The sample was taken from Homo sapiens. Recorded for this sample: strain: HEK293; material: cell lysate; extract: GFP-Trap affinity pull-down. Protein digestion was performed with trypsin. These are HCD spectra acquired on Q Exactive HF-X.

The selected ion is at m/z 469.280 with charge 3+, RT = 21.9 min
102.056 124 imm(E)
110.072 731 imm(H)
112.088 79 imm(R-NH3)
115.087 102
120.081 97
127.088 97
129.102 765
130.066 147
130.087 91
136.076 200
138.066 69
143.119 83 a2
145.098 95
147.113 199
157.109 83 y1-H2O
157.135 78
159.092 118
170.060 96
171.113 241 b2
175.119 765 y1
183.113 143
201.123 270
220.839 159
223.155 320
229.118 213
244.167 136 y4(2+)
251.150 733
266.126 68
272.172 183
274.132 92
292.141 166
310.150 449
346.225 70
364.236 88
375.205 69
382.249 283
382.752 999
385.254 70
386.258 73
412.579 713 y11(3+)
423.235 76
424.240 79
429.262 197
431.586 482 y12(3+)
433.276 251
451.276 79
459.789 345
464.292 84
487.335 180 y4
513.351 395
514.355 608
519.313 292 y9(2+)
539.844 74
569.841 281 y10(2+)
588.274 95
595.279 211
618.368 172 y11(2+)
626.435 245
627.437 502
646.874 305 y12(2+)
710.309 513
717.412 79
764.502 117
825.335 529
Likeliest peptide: LGPTGKEVHALKR
Estimated probability: 99%
PTMs: none
Chemical formula: C62H108N20O17
Monoisotopic mass: 1404.8201 Da
Matched intensity: 30%
Backbone bonds with an ion: 6 of 12
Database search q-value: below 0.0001
Species: Homo sapiens
Probably mixed in: ATHIKLPR, charge 2, m/z 468.29; its peaks: y2 at 272.17, b3 at 310.15, y3 at 385.25, b4 at 423.24, y4 at 513.35, y5 at 626.44